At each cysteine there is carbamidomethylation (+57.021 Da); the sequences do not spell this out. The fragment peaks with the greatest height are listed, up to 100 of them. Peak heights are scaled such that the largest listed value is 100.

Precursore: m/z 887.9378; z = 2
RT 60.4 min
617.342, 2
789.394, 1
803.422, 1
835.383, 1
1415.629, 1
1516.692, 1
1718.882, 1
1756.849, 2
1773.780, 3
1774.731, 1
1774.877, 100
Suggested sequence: GNDELKDTVWEEVLK
Confidence: uncertain, 60%
Neutral mass: 1773.861 Da
Peaks accounted for:
617.342 → y5
803.422 → y6
1774.877 → prec

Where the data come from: The sample was digested using trypsin.